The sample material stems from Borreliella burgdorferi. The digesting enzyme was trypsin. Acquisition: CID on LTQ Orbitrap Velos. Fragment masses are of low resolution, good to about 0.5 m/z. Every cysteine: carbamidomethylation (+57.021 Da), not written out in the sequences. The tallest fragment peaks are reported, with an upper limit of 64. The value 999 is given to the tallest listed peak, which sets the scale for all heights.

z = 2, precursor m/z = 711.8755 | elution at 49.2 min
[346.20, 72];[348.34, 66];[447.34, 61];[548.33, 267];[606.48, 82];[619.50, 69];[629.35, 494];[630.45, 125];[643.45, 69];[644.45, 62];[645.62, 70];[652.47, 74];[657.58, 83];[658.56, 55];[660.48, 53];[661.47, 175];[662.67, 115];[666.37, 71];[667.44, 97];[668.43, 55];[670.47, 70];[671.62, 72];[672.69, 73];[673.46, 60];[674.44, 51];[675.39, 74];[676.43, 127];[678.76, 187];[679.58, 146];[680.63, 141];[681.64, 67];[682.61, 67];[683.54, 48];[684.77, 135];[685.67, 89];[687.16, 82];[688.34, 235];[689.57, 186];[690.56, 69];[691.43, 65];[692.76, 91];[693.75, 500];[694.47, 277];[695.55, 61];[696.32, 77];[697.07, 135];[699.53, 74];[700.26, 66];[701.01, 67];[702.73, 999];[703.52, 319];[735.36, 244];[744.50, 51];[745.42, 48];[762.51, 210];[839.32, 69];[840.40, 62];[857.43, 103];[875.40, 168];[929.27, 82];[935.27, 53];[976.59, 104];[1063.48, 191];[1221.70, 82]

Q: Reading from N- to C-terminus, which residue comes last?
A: Residue: lysine (K).

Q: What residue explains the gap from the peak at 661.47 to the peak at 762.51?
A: Observed difference: 101.04. Matching residue: threonine (T). Residue mass: 101.05.

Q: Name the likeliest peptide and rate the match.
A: NSGTSTLTITVNSK (firm)

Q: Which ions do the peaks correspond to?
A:
- y3, 348.34
- y6, 661.47
- y7, 762.51
- y12, 1221.70
- b9-18, 857.43
- b6 or y5, 548.33
- b9 or y8, 875.40
- y9 or b10, 976.59
- precursor-18^2, 702.73